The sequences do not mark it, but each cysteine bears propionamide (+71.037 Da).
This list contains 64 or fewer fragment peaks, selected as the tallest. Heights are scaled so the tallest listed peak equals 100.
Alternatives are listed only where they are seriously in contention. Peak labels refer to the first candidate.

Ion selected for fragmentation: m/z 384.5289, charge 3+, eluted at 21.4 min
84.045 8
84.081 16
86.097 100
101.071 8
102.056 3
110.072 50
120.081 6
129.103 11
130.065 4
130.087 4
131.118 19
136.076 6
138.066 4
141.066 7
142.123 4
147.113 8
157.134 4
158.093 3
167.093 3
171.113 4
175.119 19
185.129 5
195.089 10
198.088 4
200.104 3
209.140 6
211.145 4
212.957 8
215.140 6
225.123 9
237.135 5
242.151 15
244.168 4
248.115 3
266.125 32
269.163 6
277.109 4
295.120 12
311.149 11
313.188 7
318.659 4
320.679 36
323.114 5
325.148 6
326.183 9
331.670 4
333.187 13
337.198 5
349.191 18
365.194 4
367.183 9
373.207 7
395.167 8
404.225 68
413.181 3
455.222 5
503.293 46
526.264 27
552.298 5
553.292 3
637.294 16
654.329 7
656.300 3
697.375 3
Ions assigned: 175.12 y1, 333.19 y3, 404.23 y4, 503.29 y5, 320.68 y6++, 697.38 y7, 349.19 y7++, 141.07 b2, 198.09 b3, 325.15 b7++, 158.09 y1-NH3, 266.13 internal AGH, 365.19 internal AGHV, 110.07 imm. H
Call: GT[Dehydrated]GWAGHVAGTR (good, 85%)
Modified residues: dehydration on T2
Calculated monoisotopic mass: 1150.5632 Da
Precursor error: +1.5 ppm
Intensity explained: 40%
Bonds covered: 8 of 11
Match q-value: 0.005
Protein match: Nicotinate-nucleotide pyrophosphorylase [carboxylating] (QPRT, Q3T063)
Taxon: Bos taurus
Observed mass: 1150.565 Da
Residues whose order the peaks leave open: G1-T2, W4-A5, G10-T11

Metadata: Biological source: Bos taurus. Recorded for this sample: strain: German Holstein; material: kidney cortex and medulla; medium: total mixed ration, 15% crude protein. Protease for the digest: trypsin. Instrument for these spectra: Q Exactive HF.